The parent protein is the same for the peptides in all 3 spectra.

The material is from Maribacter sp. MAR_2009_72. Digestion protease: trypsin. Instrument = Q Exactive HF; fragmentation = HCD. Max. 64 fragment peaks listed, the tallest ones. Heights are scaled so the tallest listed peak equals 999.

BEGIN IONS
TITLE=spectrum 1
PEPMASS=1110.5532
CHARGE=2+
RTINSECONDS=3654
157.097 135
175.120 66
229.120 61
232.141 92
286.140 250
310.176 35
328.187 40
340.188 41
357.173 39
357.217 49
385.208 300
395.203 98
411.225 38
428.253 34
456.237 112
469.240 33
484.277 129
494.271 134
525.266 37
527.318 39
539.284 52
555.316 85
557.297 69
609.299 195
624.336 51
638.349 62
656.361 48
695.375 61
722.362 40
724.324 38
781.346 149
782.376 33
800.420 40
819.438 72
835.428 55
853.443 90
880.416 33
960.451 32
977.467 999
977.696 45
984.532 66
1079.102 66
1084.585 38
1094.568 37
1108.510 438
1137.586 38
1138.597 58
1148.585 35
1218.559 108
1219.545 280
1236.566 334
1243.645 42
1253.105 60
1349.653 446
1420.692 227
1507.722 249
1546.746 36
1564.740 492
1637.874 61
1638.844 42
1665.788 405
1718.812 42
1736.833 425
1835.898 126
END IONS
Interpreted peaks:
ion	m/z
y1	175.12
y2	232.14
y3	395.20
y4	494.27
y5	609.30
y6	724.32
y7	781.35
y8	880.42
y9	977.47
y10	1108.51
y11	1236.57
y12	1349.65
y13	1420.69
y14	1507.72
y15	1564.74
y16	1665.79
y17	1736.83
y18	1835.90
b2	157.10
b3	286.14
b4	385.21
b5	484.28
b6	555.32
b7	656.36
b9	800.42
b11	984.53
b13	1243.65
y9-NH3	960.45
y11-H2O	1218.56
y11-NH3	1219.55
y15-H2O	1546.75
y17-H2O	1718.81
b7-H2O	638.35
b8-H2O	695.38
b10-H2O	853.44
a6	527.32
int(VE)	229.12
int(VEV-H2O)	310.18
int(VEV)	328.19
Candidates: {"GVEVVATGSAIQMPVGDDVYGR": "99%"}

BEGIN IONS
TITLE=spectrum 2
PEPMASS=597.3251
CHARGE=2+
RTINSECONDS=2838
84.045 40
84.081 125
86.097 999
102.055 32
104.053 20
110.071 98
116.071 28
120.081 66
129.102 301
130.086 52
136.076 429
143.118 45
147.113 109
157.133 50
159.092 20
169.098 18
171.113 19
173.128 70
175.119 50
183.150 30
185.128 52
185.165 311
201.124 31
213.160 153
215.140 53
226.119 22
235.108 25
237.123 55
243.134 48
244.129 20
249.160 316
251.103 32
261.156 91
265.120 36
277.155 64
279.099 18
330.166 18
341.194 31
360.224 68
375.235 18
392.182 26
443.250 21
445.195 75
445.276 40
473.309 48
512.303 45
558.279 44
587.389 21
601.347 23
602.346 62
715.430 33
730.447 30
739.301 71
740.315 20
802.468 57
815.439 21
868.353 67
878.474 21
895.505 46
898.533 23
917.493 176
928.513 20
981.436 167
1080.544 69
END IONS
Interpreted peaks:
ion	m/z
y1	147.11
y2	261.16
y3	360.22
y4	473.31
y5	602.35
y6	715.43
y7	802.47
y8	917.49
b2	277.16
b3	392.18
y1-H2O	129.10
y1-NH3	130.09
y2-NH3	244.13
a2	249.16
int(SL-CO)	173.13
int(IV-CO)	185.17
int(SL)	201.12
int(IV)	213.16
int(LE-CO)	215.14
int(LE)	243.13
int(YD-CO)	251.10
int(YD)	279.10
int(SLE)	330.17
int(SLEI)	443.25
int(DSLE)	445.20
E-H2O immonium	84.05
K-NH3 immonium	84.08
L/I immonium	86.10
E immonium	102.06
Y immonium	136.08
Candidates: {"IYDSLEIVNK": "99%"}

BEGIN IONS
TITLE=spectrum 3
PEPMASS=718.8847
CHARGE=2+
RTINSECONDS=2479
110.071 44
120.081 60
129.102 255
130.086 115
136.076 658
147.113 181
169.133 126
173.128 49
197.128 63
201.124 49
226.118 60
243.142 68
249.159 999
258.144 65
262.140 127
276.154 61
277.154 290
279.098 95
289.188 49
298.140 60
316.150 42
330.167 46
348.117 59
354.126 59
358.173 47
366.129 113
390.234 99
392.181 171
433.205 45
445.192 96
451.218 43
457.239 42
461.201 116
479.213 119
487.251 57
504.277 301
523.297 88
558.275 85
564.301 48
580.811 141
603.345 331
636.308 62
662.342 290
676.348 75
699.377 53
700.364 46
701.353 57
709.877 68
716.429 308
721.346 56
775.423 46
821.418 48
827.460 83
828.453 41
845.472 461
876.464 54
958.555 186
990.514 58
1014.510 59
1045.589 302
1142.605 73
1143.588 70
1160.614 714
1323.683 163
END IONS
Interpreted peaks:
ion	m/z
y1	147.11
y2	262.14
y3	390.23
y4	504.28
y5	603.35
y6	716.43
y7	845.47
y8	958.56
y9	1045.59
y9++	523.30
y10	1160.61
y10++	580.81
y11	1323.68
y11++	662.34
b2	277.15
b3	392.18
b4	479.21
b6	721.35
y1-H2O	129.10
y1-NH3	130.09
y4-NH3	487.25
y7-H2O	827.46
y7-NH3	828.45
y10-H2O	1142.61
y10-NH3	1143.59
b4-H2O	461.20
a2	249.16
a4	451.22
p-H2O++	709.88
int(SL-CO)	173.13
int(SL)	201.12
int(YD)	279.10
int(DSL-H2O)	298.14
int(DSL)	316.15
int(SLE)	330.17
int(YDS-H2O)	348.12
int(NKD)	358.17
int(YDS)	366.13
int(DSLE)	445.19
int(VNKD)	457.24
Y immonium	136.08
Candidates: {"IYDSLEIVNKDK": "99%"}

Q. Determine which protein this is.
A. ATP synthase subunit beta (atpD, A0A1H4KC18, Maribacter dokdonensis).

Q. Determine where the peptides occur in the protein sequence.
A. IYDSLEIVNK (29-38), IYDSLEIVNKDK (29-40), GVEVVATGSAIQMPVGDDVYGR (70-91).

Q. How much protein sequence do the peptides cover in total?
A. 34/502 residues (7%).